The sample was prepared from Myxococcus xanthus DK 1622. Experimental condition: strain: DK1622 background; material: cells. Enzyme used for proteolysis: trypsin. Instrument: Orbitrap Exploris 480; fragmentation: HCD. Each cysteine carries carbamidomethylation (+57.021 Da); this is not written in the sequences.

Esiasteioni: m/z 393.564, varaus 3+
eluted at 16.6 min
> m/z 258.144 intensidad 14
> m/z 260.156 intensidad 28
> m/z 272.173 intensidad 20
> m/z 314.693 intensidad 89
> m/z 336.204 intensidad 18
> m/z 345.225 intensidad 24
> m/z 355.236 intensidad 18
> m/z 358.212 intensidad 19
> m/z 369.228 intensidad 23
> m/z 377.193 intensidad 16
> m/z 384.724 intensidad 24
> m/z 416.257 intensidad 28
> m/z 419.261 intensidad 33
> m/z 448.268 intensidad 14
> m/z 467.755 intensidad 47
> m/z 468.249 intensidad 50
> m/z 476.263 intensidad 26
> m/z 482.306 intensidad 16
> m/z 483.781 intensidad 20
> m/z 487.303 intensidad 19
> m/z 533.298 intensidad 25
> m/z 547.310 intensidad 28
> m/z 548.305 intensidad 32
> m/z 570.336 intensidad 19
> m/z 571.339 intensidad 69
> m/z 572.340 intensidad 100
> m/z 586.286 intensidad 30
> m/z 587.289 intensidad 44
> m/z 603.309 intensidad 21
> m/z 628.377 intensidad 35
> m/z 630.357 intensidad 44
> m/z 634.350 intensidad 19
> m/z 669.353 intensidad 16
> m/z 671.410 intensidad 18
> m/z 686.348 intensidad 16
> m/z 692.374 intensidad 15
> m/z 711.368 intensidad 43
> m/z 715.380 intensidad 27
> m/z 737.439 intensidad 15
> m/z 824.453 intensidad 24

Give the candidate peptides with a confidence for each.
LLQIYESGKK
Confidence: high
Next best: none

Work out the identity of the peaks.
419.261 y4+ | 548.305 y5+ | 711.368 y6+ | 824.453 y7+ | 533.298 y9++ | 355.236 b3+ | 467.755 y8-H2O++ | 468.249 y8-NH3++

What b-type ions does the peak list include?
b3.

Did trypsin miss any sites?
The sequence shows 1: after K9.

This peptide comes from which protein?
General secretion pathway protein A (MXAN_5765, Q1D0C1), residues 119 to 128.